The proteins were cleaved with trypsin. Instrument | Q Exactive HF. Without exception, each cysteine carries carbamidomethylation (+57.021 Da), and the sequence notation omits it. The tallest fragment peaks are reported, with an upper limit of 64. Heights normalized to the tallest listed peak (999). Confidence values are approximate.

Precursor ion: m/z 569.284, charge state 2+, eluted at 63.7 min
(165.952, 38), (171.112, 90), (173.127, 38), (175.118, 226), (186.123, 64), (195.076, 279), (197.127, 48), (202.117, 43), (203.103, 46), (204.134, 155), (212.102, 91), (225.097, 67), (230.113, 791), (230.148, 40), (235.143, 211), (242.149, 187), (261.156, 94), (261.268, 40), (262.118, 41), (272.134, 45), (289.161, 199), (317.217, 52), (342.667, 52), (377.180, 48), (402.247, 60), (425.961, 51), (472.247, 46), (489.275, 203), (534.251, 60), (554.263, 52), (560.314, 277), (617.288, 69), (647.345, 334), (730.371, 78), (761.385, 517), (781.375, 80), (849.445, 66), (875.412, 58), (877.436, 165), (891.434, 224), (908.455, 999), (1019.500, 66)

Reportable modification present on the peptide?
No modifications to list.

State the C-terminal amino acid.
Arginine [R].

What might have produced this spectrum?
#1 TQFNSASLNR | very high, 99%

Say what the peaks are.
175.118 y1, 202.117 a2, 212.102 b2-H2O, 230.113 b2, 262.118 internal FN, 272.134 y2-NH3, 289.161 y2, 377.180 b3, 402.247 y3, 472.247 y4-NH3, 489.275 y4, 560.314 y5, 647.345 y6, 761.385 y7, 891.434 y8-NH3, 908.455 y8

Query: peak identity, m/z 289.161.
m/z 289.161 is due to y2, that is, the last 2 residues (NR), charge 1+.

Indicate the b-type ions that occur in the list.
b2 and b3.

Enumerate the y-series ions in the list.
y1, y2, y3, y4, y5, y6, y7 and y8.

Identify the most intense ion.
The ion y8 accounts for m/z 908.455: the last 8 residues (FNSASLNR), charge 1+.